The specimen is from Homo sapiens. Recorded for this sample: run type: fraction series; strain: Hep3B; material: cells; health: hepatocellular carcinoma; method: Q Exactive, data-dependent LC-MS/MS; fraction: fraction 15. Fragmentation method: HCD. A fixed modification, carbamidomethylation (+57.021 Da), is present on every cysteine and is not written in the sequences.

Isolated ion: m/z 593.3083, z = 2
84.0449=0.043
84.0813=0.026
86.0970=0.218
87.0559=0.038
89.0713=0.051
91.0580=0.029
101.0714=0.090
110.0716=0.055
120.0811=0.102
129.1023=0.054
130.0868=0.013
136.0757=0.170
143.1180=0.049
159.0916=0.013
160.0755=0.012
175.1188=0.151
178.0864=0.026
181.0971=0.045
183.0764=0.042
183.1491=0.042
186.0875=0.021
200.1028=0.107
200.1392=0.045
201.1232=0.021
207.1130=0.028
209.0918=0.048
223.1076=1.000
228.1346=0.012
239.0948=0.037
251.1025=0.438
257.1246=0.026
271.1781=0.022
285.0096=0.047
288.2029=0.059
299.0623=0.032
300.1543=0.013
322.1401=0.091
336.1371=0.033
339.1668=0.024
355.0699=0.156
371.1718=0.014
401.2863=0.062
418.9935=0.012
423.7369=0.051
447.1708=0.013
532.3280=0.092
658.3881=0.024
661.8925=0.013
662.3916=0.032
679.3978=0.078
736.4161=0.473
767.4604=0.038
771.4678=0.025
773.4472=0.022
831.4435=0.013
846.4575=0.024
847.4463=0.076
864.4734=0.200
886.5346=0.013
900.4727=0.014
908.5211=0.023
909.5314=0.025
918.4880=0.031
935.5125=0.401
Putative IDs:
#1 SYAQGFMLLR, probability 0.99
Formula: C54H84N14O14S; Calculated monoisotopic mass: 1184.6012 Da; Precursor error: +0.7 ppm; From protein: 6-phosphogluconate dehydrogenase, decarboxylating (PGD, P52209); Residues: 334-343; Protein's organism: Homo sapiens; Order not fixed by the main ion series: S1-Y2
Labelled peaks: a2 at 223.1076, y6 at 736.4161, b2 at 251.1025, y8 at 935.5125, immonium L/I at 86.0970, y7 at 864.4734, immonium Y at 136.0757, y1 at 175.1188, int(AQ) at 200.1028, immonium F at 120.0811, y4 at 532.3280, b3 at 322.1401, immonium Q at 101.0714, y5 at 679.3978, y7-NH3 at 847.4463, y3 at 401.2863, y2 at 288.2029, immonium Q-NH3 at 84.0449, int(GFM) at 336.1371, y8-NH3 at 918.4880, int(AQG) at 257.1246, y2-NH3 at 271.1781, int(QG) at 186.0875